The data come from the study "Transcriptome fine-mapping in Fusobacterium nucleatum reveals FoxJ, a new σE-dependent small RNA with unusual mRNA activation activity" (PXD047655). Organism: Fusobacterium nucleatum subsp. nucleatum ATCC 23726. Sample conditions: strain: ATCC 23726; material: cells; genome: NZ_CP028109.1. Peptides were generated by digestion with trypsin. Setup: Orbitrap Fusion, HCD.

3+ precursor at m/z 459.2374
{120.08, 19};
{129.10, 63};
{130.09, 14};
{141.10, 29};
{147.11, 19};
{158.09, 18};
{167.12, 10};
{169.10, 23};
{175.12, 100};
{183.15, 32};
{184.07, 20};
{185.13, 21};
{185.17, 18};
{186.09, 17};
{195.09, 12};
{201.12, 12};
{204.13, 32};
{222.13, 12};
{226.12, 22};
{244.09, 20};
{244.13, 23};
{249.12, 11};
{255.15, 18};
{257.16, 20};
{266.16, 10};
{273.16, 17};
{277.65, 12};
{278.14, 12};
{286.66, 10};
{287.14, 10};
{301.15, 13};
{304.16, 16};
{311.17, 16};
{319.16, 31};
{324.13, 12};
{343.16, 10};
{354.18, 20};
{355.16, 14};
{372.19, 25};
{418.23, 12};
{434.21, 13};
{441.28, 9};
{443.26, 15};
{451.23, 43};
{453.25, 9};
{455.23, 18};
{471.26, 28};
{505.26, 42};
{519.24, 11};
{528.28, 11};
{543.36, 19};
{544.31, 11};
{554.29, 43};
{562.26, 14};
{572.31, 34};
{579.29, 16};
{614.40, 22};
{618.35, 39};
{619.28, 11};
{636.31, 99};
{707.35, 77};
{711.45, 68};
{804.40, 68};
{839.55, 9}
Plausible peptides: {"KDQVTPAGQFER": "confident, 99%"}
Modifications: none
Formula: C59H94N18O20
Theoretical neutral mass: 1374.6892 Da
Precursor mass error: +0.9 ppm
Share of listed intensity explained: 57%
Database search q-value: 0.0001
Source protein: Formate acetyltransferase (pflB, D5RDZ7)
Species: Fusobacterium nucleatum
Ions assigned:
- y1, 175.12
- y5, 636.31
- y6, 707.35
- y7, 804.40
- b5-H2O, 554.29
- y3, 451.23
- b5, 572.31
- int. PA-CO, 141.10
- b4, 471.26
- b3, 372.19
- int. PA, 169.10
- b2, 244.13
- y3++, 226.12
- y6++, 354.18
- int. DQ, 244.09
- Imm-F, 120.08
- y1-NH3, 158.09
- int. GQ, 186.09
- y4, 579.29
- y2, 304.16
- a4, 443.26
- y4-NH3, 562.26
- b3-NH3, 355.16
- y3-NH3, 434.21
- b5-NH3++, 278.14
- int. VT, 201.12
- b5-H2O++, 277.65
- y5-NH3, 619.28
- a5, 544.31
- b5++, 286.66
- int. DQV, 343.16
- y2-NH3, 287.14
- b4-H2O, 453.25
Probably co-isolated: GSGVISVDGK [z=2] - y1 147.11, y2 204.13, b4 301.15, y3 319.16, y4 418.23, y5 505.26, y6 618.35